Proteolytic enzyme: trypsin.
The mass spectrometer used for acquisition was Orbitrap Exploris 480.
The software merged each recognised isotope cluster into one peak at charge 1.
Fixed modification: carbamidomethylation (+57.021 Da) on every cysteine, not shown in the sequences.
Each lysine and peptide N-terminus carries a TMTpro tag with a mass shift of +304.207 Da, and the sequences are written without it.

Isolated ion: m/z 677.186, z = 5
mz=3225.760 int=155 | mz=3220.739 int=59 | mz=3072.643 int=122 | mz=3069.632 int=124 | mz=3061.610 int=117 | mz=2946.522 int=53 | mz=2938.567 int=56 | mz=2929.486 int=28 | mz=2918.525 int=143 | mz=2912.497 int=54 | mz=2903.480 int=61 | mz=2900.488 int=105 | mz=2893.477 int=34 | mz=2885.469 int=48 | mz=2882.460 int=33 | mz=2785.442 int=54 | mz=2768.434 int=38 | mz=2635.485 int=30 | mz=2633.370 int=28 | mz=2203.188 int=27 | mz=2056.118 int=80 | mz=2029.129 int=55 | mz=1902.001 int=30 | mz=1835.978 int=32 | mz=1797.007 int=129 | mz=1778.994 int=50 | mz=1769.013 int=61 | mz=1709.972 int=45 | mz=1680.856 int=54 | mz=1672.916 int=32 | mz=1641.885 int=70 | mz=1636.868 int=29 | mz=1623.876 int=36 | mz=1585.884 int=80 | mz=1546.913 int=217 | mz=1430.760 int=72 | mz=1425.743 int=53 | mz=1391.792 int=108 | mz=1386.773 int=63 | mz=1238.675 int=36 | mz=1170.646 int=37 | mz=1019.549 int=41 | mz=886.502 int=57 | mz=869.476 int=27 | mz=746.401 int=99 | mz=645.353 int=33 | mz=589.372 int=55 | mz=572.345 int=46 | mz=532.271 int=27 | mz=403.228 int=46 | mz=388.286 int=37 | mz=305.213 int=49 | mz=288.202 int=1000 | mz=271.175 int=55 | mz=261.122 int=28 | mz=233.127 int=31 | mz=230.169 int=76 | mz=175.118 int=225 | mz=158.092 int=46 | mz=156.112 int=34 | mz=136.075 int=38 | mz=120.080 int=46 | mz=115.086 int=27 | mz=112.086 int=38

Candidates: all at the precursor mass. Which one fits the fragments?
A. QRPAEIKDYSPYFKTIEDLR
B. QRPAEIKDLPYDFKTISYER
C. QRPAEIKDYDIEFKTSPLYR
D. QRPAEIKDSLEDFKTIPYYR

A fits best. Matched ions (b and y): 14 for A, 5 for B, 7 for C and 6 for D.

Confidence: near certain, 99%
Fragment assignments: imm. R-NH3 = 112.086, imm. F = 120.080, imm. Y = 136.075, y1-NH3 = 158.092, y1 = 175.118, int(PY-CO) = 233.127, int(PY) = 261.122, y2-NH3 = 271.175, y2 = 288.202, whole tag = 305.213, y3 = 403.228, y4 = 532.271, b2-NH3 = 572.345, b2 = 589.372, y5 = 645.353, y6 = 746.401, b5-NH3 = 869.476, b5 = 886.502, b8 = 1546.913, y10 = 1585.884, y11 = 1672.916, b9 = 1709.972, a10 = 1769.013, b10-H2O = 1778.994, b10 = 1797.007, y12 = 1835.978